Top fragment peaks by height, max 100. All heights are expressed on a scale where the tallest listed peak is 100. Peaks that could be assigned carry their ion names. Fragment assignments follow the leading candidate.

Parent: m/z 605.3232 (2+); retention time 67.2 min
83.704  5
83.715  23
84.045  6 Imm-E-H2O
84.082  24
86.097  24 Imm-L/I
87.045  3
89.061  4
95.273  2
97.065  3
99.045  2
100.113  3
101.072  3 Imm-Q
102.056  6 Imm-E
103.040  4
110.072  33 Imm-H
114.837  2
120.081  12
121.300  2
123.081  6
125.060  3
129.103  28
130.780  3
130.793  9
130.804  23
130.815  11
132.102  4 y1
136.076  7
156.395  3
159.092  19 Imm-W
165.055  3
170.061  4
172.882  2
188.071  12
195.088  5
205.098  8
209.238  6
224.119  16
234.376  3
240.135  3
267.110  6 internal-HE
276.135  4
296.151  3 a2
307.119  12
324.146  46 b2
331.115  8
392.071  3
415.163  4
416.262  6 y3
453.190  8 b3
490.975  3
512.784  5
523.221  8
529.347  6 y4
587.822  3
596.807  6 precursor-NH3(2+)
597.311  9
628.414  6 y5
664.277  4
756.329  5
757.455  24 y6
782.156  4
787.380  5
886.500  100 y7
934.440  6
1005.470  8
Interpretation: WHEEVLRQL
Probability: 99%
Competing matches: none close
Mods: none; Molecular formula: C55H84N16O15; Calculated monoisotopic mass: 1208.6302 Da; Precursor error: +1.4 ppm; Matched intensity: 48%; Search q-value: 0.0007; From protein: Transformation/transcription domain-associated protein (TRRAP, Q9Y4A5); Location: 3332-3340; Taxon: Homo sapiens; Precursor neutral mass: 1208.632 Da

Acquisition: Derived from Homo sapiens. Recorded for this sample: material: leukemic blasts; clinical group: acute myeloid leukemia; extract: MHC class I peptides. Data were acquired on peptides that had not been treated with a protease. What were the spectra measured on? Q Exactive HF.